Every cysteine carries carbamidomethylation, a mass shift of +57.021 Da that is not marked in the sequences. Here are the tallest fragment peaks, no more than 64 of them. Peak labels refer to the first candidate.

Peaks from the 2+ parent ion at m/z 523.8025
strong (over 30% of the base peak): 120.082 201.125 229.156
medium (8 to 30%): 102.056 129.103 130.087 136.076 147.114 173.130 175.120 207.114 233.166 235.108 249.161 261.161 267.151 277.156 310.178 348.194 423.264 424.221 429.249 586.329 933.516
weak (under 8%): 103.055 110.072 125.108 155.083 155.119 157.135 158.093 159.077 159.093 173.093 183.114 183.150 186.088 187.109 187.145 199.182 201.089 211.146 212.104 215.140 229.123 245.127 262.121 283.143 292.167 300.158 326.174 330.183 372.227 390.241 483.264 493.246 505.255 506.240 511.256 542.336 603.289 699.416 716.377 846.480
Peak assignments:
120.082: F immonium
129.103: y1-H2O
130.087: y1-NH3
136.076: Y immonium
147.114: y1
173.130: a2
183.114: b2-H2O
201.125: b2
207.114: internal-SF-CO
233.166: internal-FL-CO
235.108: internal-SF
249.161: internal-LY-CO
261.161: internal-FL
277.156: internal-LY
292.167: y2-H2O
310.178: y2
330.183: b3-H2O
348.194: b3
390.241: internal-LYL
423.264: y3
511.256: internal-SFLY
586.329: y4
699.416: y5
846.480: y6
933.516: y7
ID: LSFLYLYK
Probability correct: 99%
Could also be: nothing close
Elemental formula: C54H79N9O12
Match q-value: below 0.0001
Protein match: Coatomer subunit alpha (CAALFM_C301720CA, A0A1D8PJB0)
Species: Candida albicans
Measured neutral mass: 1045.590 Da

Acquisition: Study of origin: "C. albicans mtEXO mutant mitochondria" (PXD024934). Organism of origin: Candida albicans. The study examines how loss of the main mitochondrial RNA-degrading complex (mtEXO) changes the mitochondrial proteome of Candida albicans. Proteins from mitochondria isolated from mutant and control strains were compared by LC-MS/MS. Sample details: material: isolated mitochondria; extract: FASP trypsin digest. Proteolytic enzyme: trypsin. MS/MS on LTQ Orbitrap Elite, fragmentation by HCD.